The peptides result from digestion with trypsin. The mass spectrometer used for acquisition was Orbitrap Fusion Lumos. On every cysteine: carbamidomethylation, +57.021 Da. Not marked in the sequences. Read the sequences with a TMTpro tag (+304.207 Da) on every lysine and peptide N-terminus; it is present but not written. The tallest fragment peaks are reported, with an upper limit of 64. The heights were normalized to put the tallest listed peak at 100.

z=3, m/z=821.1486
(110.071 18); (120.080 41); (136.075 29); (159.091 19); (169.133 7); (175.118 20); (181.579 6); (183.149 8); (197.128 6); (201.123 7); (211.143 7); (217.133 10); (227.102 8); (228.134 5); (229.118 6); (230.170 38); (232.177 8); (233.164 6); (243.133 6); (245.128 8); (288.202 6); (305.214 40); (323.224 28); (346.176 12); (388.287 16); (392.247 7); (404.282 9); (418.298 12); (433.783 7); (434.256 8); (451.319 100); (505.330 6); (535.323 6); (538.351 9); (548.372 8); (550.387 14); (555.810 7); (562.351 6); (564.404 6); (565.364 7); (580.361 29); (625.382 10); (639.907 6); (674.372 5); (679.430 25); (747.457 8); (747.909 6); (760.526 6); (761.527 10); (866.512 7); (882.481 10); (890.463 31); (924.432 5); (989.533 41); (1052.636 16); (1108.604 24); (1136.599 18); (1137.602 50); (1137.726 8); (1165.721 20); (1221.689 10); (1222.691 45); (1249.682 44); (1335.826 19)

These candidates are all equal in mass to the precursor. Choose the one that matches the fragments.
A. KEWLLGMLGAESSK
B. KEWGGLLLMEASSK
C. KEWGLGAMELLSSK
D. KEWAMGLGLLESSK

Candidate A. b and y ions matched: 9 for A, 5 for B, 5 for C and 7 for D.

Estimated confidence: 95%
Annotation:
y1 451.319
y2 538.351
y3 625.382
y6 882.481
b2++ 433.783
b3 1052.636
b4 1165.721
b5++ 639.907
b6 1335.826
y8-H2O 1108.604
a4 1137.726
immonium W 159.091
tag ion 305.214
Further peaks fit a co-eluting peptide: REGNEVFLPFTWVEK, 3+, precursor 820.46. Ions: y2 580.361, y3 679.430, b5 890.463, b6 989.533, b7 1136.599, b8 1249.682